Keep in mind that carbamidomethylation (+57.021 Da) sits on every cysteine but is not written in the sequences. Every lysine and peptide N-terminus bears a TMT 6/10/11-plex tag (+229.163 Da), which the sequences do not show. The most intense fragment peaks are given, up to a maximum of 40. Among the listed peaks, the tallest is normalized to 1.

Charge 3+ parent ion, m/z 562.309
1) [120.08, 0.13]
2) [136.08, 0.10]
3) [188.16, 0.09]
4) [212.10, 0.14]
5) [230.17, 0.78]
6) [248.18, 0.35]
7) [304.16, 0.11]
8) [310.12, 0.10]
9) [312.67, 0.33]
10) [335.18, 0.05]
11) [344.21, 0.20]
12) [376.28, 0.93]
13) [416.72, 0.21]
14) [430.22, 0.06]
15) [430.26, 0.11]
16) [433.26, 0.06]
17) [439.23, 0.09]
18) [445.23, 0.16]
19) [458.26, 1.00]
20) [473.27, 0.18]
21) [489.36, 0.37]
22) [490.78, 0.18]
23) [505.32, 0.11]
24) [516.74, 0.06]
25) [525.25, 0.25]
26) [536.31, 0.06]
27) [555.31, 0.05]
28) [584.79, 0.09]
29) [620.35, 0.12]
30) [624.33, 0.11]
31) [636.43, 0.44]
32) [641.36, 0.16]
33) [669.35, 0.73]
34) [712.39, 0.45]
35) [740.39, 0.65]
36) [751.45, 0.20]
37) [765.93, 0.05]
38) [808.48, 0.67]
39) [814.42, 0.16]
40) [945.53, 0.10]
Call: NNPNAHGDFLK
Certainty: 99%
Modifications: only the fixed ones
Chemical formula: C69[13C]8H119N19[15N]2O21
Source protein: DnaJ homolog subfamily C member 10 (DNAJC10, Q8IXB1)
Location: 69-79
Taxon: Homo sapiens
Termini: one end was not made by the enzyme
Stretches of unproven order: none
Fragment assignments: 376.28 = y1; 489.36 = y2; 636.43 = y3; 751.45 = y4; 808.48 = y5; 945.53 = y6; 473.27 = y6^2; 344.21 = b1; 458.26 = b2; 555.31 = b3; 669.35 = b4; 740.39 = b5; 439.23 = b6^2; 525.25 = b8^2; 430.22 = b6-H2O^2; 516.74 = b8-NH3^2; 430.26 = a2; 641.36 = a4; 712.39 = a5; 212.10 = int(NP); 310.12 = int(HGD); 120.08 = Imm-F; 230.17 = intact tag

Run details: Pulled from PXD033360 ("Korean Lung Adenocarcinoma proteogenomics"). The sample originates from Homo sapiens. Sample conditions: material: lung tissue; clinical group: never-smoker lung adenocarcinoma without EGFR or ALK alteration; extract: tryptic peptides, high-pH reversed-phase fraction, global proteome; fraction: 15. The protease here was trypsin. How were the spectra acquired? On Q Exactive, using HCD.